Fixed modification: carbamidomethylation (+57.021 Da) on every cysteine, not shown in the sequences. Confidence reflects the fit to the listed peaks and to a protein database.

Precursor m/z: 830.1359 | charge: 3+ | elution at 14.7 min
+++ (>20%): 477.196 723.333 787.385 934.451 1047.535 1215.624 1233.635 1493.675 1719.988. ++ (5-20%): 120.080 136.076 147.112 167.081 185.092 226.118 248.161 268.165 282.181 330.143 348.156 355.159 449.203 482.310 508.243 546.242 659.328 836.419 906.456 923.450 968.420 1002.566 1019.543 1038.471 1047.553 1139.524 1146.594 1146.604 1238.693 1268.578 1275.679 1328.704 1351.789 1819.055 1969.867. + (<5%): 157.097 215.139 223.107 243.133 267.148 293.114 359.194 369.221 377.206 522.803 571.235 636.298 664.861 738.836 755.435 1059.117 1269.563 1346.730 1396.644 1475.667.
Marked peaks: 369.221 y3 +PPR, 482.310 y4 +L, 522.803 y9++, 1351.789 y12 +PPL, 755.435 y14++ +SA, 1719.988 y16 +PL, 1819.055 y17 +V, 1002.566 y19++ +GQ, 1059.117 y20++ +L, 243.133 b2 +EL, 215.139 a2
Assignment: ELELGQVPLSAPPLPPRPDLPPR
Assignment confidence: good, 90%
PTMs: none
Error: +0.4 ppm
Cleavages seen: 10 of 22
Precursor neutral mass: 2487.386 Da
Residues the ladder does not order: E1-L2, G5-Q6, P8-L9, S10-A11, P12-L14, P15-D19, P21-R23
Probably co-isolated: GHDHVLQFLVSIPSYEPQETDSLSQMETK/4 at m/z 829.65, with 147.112 y1, 248.161 y2, 377.206 y3, 508.243 y4, 546.242 b5, 636.298 y5, 659.328 b6, 723.333 y6, 787.385 b7, 836.419 y7, 923.450 y8, 934.451 b8, 1038.471 y9, 1047.535 b9, 1139.524 y10, 1146.604 b10, 1233.635 b11, 1346.730 b12, 1493.675 y13, 1969.867 y17

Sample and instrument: Proteolytic enzyme: trypsin. Instrument | Orbitrap Fusion Lumos.